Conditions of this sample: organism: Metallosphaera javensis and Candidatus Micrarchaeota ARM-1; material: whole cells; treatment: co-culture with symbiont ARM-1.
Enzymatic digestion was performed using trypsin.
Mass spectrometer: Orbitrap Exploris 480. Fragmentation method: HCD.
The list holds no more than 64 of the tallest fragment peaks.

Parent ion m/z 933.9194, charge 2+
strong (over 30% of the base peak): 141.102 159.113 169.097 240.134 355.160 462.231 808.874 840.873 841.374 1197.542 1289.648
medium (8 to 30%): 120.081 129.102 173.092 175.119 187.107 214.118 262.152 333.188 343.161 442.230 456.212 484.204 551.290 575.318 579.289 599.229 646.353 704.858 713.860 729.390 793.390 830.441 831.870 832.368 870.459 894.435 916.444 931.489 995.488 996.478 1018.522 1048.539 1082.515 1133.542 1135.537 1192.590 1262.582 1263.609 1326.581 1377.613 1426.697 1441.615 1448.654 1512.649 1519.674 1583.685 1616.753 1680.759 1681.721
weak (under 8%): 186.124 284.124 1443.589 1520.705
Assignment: SVPAADEDSTTM[+15.9949]AIEASR
Conf.: very strong, 99%
Other candidates: none in contention
Formula: C74H123N21O33S | Precursor mass error: -3.8 ppm | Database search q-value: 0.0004 | Measured neutral mass: 1865.824 Da
Annotated peaks: 159.113: a2, 169.097: b2-H2O, 175.119: y1, 187.107: b2, 240.134: int. PAA, 262.152: y2, 333.188: y3, 355.160: int. PAAD, 462.231: y4, 484.204: int. PAADE, 575.318: y5, 599.229: int. PAADED, 646.353: y6, 729.390: y7-CH4SO, 793.390: y7, 808.874: y16-CH4SO++, 830.441: y8-CH4SO, 831.870: y16-H2O++, 832.368: y16-H2O++ M+1, 840.873: y16++, 841.374: y16++ M+1, 894.435: y8, 931.489: y9-CH4SO, 995.488: y9, 1018.522: y10-CH4SO, 1082.515: y10, 1133.542: y11-CH4SO, 1197.542: y11, 1262.582: y12-CH4SO, 1326.581: y12, 1377.613: y13-CH4SO, 1441.615: y13, 1448.654: y14-CH4SO, 1512.649: y14, 1583.685: y15